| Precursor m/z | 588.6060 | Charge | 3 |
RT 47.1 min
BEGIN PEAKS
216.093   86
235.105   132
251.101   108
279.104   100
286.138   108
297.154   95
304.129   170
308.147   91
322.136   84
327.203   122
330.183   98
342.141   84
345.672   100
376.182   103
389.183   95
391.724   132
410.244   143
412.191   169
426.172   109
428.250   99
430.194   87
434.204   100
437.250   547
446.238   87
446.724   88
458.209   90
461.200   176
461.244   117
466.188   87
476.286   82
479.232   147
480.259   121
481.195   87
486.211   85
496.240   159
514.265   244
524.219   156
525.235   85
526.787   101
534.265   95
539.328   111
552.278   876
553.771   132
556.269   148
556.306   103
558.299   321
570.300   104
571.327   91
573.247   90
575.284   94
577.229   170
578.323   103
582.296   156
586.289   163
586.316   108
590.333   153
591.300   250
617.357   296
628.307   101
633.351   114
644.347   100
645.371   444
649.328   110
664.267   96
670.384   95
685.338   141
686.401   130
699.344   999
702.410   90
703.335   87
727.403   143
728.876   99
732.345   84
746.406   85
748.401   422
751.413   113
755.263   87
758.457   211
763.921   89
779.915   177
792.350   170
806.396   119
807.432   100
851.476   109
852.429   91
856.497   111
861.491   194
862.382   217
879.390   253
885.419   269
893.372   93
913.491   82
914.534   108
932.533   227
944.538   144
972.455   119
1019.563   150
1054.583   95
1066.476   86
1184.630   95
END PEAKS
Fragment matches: y3 (437.250), y4 (552.278), y5 (699.344), y6 (885.419), y7 (972.455), b5 (514.265), b7 (792.350), b8 (879.390), y4-H2O (534.265), y6-H2O++ (434.204), internal FDYV (525.235), internal PSNYD (577.229)
Interpretation: KSPSNYDSWFDYVR, probability 0.90
PTMs: none
Formula: C81H110N20O25
Precursor mass error: +0.6 ppm
Intensity explained: 26%
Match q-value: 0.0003
Measured neutral mass: 1762.796 Da
Order taken from the database: K1-N5, Y6-D7, Y12-R14

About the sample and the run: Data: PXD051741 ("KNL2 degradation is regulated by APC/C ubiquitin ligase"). The material is from Arabidopsis thaliana. Conditions of this sample: extract: IgG bead affinity purification, in-gel tryptic digest. Enzymatic digestion was performed using trypsin. Mass spectrometer: maXis.